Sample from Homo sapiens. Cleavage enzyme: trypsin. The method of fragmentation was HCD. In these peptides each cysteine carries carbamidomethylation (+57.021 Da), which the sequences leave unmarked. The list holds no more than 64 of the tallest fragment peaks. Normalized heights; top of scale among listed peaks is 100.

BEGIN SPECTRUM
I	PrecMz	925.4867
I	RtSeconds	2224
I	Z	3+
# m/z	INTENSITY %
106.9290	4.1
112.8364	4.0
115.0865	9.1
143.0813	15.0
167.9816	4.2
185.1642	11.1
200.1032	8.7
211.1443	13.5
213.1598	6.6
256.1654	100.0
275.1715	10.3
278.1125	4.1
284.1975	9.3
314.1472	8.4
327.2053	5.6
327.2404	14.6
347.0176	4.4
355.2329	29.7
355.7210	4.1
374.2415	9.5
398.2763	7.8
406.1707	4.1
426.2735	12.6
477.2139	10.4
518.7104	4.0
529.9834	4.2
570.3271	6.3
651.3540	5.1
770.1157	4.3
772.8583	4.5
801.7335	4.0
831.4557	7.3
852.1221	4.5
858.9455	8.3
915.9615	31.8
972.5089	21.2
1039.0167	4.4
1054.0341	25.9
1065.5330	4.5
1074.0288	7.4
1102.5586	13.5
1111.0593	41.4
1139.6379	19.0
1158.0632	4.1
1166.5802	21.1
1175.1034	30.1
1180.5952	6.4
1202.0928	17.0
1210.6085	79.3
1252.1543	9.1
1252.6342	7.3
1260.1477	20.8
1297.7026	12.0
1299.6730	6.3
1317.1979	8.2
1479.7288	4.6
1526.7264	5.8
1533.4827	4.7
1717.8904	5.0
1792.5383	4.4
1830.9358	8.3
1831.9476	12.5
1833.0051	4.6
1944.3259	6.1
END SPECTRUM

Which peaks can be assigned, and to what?
275.1715 y2 +QK | 374.2415 y3 +V | 1139.6379 y9 | 570.3271 y9(2+) | 1297.7026 y11 +GT | 858.9455 y14(2+) +YQQ | 1830.9358 y15 +N | 915.9615 y15(2+) | 972.5089 y16(2+) +I | 1054.0341 y17(2+) +Y | 1111.0593 y18(2+) +N | 1175.1034 y19(2+) +Q | 1210.6085 y20(2+) +A | 1260.1477 y21(2+) +V | 143.0813 b2 +AA | 256.1654 b3 +L | 355.2329 b4 +V | 426.2735 b5 +A | 1102.5586 y18-17(2+) | 1166.5802 y19-17(2+) | 1202.0928 y20-17(2+) | 651.3540 b7-17 | 115.0865 a2 | 327.2404 a4 | 398.2763 a5 | 185.1642 LV-28 internal | 200.1032 AQ internal | 213.1598 LV internal | 278.1125 NY internal | 284.1975 ALV internal | 314.1472 AQN internal | 406.1707 QNY internal | 1831.9476 y15 iso1

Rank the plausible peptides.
{"AALVAQNYINYQQGTPHRVFEVQK": "99%"}

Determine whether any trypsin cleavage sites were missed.
Missed cleavage count: 1; located after R18.

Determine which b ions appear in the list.
b2, b3, b4 and b5.